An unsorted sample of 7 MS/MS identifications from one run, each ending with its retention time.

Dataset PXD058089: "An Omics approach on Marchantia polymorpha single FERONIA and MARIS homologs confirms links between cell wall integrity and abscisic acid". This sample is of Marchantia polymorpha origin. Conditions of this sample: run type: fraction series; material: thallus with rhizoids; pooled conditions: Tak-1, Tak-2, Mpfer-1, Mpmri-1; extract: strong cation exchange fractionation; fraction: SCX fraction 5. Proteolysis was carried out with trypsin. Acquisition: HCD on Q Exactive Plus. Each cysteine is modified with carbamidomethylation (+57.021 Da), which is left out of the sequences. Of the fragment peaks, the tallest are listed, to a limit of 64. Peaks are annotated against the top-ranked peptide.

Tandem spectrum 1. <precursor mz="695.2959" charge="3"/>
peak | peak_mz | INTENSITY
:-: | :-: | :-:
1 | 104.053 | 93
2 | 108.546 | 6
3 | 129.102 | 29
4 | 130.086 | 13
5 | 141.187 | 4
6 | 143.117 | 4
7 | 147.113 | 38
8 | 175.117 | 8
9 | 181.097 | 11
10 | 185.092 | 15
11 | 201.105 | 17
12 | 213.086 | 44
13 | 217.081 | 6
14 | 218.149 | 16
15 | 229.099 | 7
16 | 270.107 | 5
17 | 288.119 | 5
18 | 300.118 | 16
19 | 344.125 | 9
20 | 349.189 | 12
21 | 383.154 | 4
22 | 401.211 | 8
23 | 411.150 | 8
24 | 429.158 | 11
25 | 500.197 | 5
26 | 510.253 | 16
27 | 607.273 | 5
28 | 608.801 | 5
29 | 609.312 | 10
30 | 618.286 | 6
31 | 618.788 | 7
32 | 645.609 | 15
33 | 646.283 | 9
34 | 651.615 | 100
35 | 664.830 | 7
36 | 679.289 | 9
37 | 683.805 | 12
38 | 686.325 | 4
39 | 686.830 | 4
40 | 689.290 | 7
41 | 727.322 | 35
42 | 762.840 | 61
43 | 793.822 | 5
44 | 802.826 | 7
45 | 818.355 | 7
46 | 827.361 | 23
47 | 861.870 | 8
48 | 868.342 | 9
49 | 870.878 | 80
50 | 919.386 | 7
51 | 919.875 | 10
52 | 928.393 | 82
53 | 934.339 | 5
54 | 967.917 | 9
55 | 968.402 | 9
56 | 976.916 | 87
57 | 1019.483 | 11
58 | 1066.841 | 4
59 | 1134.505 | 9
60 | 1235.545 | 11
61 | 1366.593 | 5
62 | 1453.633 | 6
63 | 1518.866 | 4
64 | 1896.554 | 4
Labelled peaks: 651.62: y17^3, 104.05: Imm-M, 976.92: y17^2, 928.39: y16^2, 870.88: y15^2, 762.84: y13^2, 213.09: int(PD), 147.11: y1, 727.32: y12^2, 129.10: y1-H2O, 827.36: y14^2, 201.11: a2, 218.15: y2, 510.25: y8^2, 300.12: int(PDS), 185.09: int(PD-CO), 130.09: y1-NH3, 683.81: y11^2, 349.19: y3, 429.16: int(PDSE), 1019.48: y8, 919.88: y16-NH3^2, 968.40: y17-NH3^2, 344.13: b3, 868.34: b15^2, 967.92: y17-H2O^2, 1134.51: y9, 861.87: y15-H2O^2, 229.10: b2, 689.29: prec-H2O^3, 618.79: y10^2 13C, 919.39: y16-H2O^2, 818.36: y14-H2O^2, 618.29: y10^2, 1453.63: y12, 217.08: int(SE), 270.11: int(SEA-H2O), 1366.59: y11, 500.20: int(PDSEA), 607.27: y5, 288.12: int(SEA)
Peptide candidates: {"MPDSEASMTDQQREEMAK": "secure, 99%"}
RT (min): 41.8

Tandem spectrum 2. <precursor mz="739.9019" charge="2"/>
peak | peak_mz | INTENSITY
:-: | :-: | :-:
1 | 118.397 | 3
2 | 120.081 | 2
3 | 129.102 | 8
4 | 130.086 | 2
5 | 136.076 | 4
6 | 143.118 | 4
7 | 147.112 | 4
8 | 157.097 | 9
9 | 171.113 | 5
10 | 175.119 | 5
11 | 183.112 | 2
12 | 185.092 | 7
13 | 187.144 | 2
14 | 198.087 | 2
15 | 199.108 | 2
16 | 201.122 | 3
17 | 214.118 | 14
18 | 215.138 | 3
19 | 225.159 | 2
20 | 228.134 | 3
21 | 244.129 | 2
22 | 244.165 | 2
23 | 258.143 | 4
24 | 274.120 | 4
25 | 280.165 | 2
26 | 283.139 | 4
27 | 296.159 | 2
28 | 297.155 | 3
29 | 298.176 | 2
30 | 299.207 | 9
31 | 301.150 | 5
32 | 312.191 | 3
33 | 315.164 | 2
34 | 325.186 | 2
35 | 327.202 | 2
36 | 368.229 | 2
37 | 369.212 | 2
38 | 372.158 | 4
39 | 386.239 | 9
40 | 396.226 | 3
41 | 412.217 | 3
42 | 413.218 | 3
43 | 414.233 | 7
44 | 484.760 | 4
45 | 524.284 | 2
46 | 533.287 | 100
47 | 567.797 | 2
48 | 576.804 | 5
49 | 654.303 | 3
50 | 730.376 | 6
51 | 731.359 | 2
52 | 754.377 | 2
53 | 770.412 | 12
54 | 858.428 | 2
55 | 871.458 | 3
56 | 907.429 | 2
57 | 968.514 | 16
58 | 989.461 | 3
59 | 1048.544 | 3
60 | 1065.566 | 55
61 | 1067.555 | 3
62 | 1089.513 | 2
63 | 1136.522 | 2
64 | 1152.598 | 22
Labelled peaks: 533.29: y10^2, 1065.57: y10, 1152.60: y11, 968.51: y9, 214.12: b3, 770.41: y7, 386.24: a5, 157.10: b2, 299.21: a4, 129.10: a2, 414.23: b5, 185.09: int(SP), 175.12: y1, 576.80: y11^2, 171.11: int(GL), 258.14: int(GLS), 143.12: int(GL-CO), 484.76: y9^2, 396.23: b5-H2O, 871.46: y8, 1048.54: y10-NH3, 201.12: int(LS), 199.11: int(PT), 368.23: y3-NH3, 296.16: int(PPT), 280.17: int(LSP-H2O), 298.18: int(LSP), 327.20: b4, 183.11: int(LS-H2O), 567.80: y11-H2O^2, 524.28: y10-H2O^2
Peptide candidates: {"GVGLSPPTPNSSPIR": "secure, 99%"}
RT (min): 66.1

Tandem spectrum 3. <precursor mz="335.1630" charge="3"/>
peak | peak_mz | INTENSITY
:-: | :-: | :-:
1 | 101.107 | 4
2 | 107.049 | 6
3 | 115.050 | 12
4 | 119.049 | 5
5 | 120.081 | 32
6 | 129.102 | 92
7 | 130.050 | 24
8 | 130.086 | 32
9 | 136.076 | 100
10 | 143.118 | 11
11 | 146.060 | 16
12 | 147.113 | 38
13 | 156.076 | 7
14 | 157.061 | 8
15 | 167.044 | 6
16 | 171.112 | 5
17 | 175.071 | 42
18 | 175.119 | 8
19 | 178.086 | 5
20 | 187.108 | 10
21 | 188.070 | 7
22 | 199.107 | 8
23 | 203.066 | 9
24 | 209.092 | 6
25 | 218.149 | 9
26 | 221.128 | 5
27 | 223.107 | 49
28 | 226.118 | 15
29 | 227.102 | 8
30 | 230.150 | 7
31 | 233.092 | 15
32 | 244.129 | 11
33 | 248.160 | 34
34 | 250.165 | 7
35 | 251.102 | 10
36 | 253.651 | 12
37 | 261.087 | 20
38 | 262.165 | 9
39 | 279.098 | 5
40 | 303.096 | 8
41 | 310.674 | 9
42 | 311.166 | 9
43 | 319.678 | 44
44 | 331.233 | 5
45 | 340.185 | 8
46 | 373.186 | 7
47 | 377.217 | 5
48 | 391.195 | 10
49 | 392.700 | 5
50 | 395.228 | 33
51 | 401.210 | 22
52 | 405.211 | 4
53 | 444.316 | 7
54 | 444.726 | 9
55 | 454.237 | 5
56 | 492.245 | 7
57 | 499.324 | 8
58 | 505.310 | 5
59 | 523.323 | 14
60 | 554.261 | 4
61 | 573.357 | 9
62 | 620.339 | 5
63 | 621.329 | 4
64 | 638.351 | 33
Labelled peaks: 136.08: Imm-Y, 129.10: y1-H2O, 223.11: int(SY-CO), 319.68: y5^2, 175.07: a2, 147.11: y1, 248.16: y2, 395.23: y3, 638.35: y5, 120.08: Imm-F, 130.09: y1-NH3, 401.21: y6^2, 233.09: int(SY-H2O), 523.32: y4, 253.65: y4-NH3^2, 244.13: int(DK), 251.10: int(SY), 391.20: int(DKF), 444.73: y7^2, 311.17: y5-NH3^2, 203.07: b2, 310.67: y5-H2O^2, 262.17: y4^2, 492.25: int(DKFT), 230.15: y2-H2O, 620.34: y5-H2O, 392.70: y6-NH3^2, 377.22: y3-H2O, 505.31: y4-H2O, 279.10: int(YD), 101.11: Imm-K, 554.26: int(YDKF), 621.33: y5-NH3
Peptide candidates: {"DSYDKFTK": "secure, 99%"}
RT (min): 26.5

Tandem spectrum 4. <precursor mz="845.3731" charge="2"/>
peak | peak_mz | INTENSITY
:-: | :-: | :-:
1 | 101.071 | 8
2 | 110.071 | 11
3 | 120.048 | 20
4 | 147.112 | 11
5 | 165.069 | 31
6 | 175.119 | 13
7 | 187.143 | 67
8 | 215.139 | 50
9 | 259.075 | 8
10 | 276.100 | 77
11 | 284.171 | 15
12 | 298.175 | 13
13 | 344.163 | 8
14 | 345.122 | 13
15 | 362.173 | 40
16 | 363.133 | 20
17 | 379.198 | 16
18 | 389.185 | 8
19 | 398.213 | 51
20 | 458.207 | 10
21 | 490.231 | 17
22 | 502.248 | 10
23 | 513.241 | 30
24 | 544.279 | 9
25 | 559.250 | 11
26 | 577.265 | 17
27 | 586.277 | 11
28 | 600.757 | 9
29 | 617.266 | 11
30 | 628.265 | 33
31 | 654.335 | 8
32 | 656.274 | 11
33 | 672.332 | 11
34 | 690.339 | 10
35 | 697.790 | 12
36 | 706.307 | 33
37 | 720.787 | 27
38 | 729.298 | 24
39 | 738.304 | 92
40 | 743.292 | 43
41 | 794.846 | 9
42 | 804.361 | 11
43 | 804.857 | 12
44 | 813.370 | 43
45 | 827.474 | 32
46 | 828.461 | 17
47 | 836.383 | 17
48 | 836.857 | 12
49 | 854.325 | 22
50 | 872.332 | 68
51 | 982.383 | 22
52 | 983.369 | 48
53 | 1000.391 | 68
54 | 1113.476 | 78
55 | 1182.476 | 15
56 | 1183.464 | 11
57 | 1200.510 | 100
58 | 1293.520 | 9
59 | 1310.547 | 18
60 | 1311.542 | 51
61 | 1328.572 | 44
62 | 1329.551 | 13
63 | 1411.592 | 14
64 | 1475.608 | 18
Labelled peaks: 1200.51: y11, 738.30: y13^2, 1113.48: y10, 276.10: int(M(+15.99)Q), 872.33: y8, 1000.39: y9, 187.14: a2, 1311.54: y12-NH3, 398.21: y4, 215.14: b2, 983.37: y9-NH3, 1328.57: y12, 813.37: prec-CH4SO^2, 743.29: y7, 362.17: b3, 628.27: y6, 706.31: y13-CH4SO^2, 513.24: y5, 729.30: y13-H2O^2, 854.33: y8-H2O, 982.38: y9-H2O, 363.13: int(M(+15.99)QS), 1310.55: y12-H2O, 1475.61: y13, 490.23: b4, 577.27: b5, 284.17: y2, 345.12: int(M(+15.99)QS-H2O), 298.18: b3-CH4SO, 836.86: prec-NH3^2, 110.07: Imm-H, 656.27: y12-NH3^2, 559.25: b5-H2O, 672.33: b6-H2O, 147.11: y1, 794.85: y14^2, 600.76: y11^2, 344.16: b3-H2O, 389.19: int(LM(+15.99)Q), 101.07: Imm-Q
Peptide candidates: {"TLM(+15.99)QSLQEDDDGGHK": "secure, 99%"}
RT (min): 31.1

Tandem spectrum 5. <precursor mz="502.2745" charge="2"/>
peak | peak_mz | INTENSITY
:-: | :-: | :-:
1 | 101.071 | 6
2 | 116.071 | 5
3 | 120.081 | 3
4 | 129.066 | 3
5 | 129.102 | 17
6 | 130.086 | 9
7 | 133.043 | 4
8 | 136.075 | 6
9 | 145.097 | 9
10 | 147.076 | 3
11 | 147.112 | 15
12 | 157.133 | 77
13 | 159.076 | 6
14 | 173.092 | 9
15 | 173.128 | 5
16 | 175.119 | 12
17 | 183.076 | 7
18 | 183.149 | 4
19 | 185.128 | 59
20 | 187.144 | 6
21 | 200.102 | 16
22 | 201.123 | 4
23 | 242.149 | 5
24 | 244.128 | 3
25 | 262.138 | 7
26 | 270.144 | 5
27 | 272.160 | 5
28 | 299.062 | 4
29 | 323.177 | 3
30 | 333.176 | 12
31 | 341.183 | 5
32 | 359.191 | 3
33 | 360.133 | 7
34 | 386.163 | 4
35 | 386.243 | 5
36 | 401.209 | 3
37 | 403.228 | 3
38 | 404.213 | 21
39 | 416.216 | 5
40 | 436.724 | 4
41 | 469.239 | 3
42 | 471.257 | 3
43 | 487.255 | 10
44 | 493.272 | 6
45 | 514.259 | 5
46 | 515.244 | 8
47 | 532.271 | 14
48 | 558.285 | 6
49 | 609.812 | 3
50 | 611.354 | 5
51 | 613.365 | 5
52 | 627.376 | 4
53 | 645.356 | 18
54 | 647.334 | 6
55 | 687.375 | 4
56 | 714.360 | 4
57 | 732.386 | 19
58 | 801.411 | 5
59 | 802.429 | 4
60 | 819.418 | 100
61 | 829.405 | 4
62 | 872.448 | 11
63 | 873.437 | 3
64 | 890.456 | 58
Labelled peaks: 819.42: y8, 157.13: a2, 185.13: b2, 890.46: y9, 404.21: y4, 732.39: y7, 645.36: y6, 129.10: y1-H2O, 200.10: int(QA), 147.11: y1, 532.27: y5, 333.18: y3, 872.45: y9-H2O, 130.09: y1-NH3, 515.24: y5-NH3, 262.14: y2, 101.07: Imm-Q, 493.27: prec-H2O^2, 159.08: int(AS), 242.15: int(LQ), 416.22: int(SSLQ), 514.26: y5-H2O, 341.18: b4-H2O, 272.16: b3, 173.13: int(SL-CO), 801.41: y8-H2O, 386.16: int(QAAD), 436.72: y9-H2O^2, 201.12: int(SL), 401.21: y8-H2O^2, 359.19: b4, 244.13: y2-H2O, 323.18: y6^2
Peptide candidates: {"IASSLQAADK": "secure, 99%"}
RT (min): 26.1

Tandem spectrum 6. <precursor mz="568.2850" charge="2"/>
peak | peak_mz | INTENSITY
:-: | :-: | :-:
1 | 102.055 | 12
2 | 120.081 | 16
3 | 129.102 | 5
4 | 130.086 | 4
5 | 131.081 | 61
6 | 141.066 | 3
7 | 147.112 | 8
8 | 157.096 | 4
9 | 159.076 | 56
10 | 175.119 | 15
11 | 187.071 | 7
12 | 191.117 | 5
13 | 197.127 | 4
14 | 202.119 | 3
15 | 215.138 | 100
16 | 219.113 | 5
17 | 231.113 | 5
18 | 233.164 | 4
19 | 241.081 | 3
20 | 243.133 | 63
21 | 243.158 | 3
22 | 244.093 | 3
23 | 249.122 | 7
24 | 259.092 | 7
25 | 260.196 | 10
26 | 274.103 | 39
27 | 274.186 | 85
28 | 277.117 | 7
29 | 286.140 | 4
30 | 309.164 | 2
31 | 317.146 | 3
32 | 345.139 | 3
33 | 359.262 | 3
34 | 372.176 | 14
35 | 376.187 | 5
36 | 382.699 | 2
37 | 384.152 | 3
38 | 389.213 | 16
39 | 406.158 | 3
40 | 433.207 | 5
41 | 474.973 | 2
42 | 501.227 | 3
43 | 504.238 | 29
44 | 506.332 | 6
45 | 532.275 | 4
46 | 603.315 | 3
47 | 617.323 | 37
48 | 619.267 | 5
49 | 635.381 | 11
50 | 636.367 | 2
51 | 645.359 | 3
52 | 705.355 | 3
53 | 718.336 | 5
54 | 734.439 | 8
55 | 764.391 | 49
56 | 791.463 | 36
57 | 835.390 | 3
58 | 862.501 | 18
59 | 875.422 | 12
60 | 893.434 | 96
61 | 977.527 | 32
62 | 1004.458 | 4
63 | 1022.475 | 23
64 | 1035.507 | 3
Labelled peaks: 215.14: a2, 893.43: y7, 274.19: y2, 243.13: b2, 764.39: y6, 617.32: y5, 504.24: y4, 1022.48: y8, 389.21: y3, 120.08: Imm-F, 175.12: y1, 372.18: b3, 102.06: Imm-E, 875.42: y7-H2O, 249.12: int(EF-CO), 259.09: int(EE), 277.12: int(EF), 376.19: int(FLD), 1004.46: y8-H2O, 406.16: int(EEF), 241.08: int(EE-H2O), 382.70: y6^2, 309.16: y5^2
Peptide candidates: {"LEEFLDDVR": "secure, 99%"}
Further peaks fit a co-eluting peptide: SADAGVEFVLK/2 at m/z 568.30, with 147.11: y1, 159.08: b2, 260.20: y2, 274.10: b3, 345.14: b4, 359.26: y3, 501.23: b6, 506.33: y4, 734.44: y6, 791.46: y7, 862.50: y8, 977.53: y9
RT (min): 72.8

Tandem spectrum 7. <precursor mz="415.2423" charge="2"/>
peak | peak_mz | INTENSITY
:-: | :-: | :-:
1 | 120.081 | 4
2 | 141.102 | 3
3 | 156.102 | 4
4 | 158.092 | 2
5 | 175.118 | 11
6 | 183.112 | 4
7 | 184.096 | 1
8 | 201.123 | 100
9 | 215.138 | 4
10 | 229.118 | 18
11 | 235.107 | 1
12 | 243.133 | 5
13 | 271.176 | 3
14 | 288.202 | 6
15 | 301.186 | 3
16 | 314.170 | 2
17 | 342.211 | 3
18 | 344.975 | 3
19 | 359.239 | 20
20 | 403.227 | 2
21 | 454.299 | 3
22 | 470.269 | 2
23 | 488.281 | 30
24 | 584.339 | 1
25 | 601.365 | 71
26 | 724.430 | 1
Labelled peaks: 201.12: a2, 601.37: y5, 488.28: y4, 359.24: y3, 229.12: b2, 175.12: y1, 288.20: y2, 243.13: int(LE), 215.14: int(LE-CO), 271.18: y2-NH3, 301.19: y5^2, 342.21: y3-NH3, 470.27: y4-H2O, 314.17: int(LEA), 158.09: y1-NH3, 584.34: y5-NH3
Peptide candidates: {"DILEALR": "secure, 99%"}
RT (min): 75.4